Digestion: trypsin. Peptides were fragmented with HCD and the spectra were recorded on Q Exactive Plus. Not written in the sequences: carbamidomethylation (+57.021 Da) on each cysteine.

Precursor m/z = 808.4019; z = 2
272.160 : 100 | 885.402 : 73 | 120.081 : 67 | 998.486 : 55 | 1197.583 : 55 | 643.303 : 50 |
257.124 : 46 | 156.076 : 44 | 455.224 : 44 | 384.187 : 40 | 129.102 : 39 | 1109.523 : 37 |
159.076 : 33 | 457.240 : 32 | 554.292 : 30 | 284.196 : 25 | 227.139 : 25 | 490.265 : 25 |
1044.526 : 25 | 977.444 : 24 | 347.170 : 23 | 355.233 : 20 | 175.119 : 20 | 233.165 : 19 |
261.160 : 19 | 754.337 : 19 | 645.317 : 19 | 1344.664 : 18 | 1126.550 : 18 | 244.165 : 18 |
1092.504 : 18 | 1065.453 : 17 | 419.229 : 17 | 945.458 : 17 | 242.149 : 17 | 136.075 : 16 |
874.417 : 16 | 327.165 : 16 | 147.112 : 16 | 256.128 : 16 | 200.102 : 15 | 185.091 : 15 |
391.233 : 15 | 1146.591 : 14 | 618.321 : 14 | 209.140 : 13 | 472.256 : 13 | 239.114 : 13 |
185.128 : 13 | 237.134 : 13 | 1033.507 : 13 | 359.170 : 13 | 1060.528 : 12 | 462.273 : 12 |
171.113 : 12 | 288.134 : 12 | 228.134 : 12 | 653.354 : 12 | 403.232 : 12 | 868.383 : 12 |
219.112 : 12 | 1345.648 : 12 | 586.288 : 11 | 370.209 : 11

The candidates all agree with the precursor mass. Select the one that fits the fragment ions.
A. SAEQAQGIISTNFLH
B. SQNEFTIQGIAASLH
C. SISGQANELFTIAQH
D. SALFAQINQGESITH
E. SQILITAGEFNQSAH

SALFAQINQGESITH, candidate D. Matched b and y ions: 2 for A, 1 for B, 1 for C, 16 for D and 1 for E.

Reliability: 90%
Fragment assignments:
y(1): 156.076
y(2): 257.124
y(3): 370.209
y(4): 457.240
y(5): 586.288
y(6): 643.303
y(8): 885.402
y(9): 998.486
y(10): 1126.550
y(11): 1197.583
y(12): 1344.664
b(2): 159.076
b(3): 272.160
b(4): 419.229
b(5): 490.265
b(6): 618.321
y(2)-H2O: 239.114
y(7)-NH3: 754.337
y(8)-NH3: 868.383
y(10)-NH3: 1109.523
b(5)-H2O: 472.256
a(3): 244.165
a(4): 391.233
a(5): 462.273
internal-AL: 185.128
internal-AQ: 200.102
internal-FA: 219.112
internal-IN: 228.134
internal-LF-CO: 233.165
internal-QI: 242.149
internal-LF: 261.160
internal-FAQ: 347.170
internal-ALFA: 403.232
immonium F: 120.081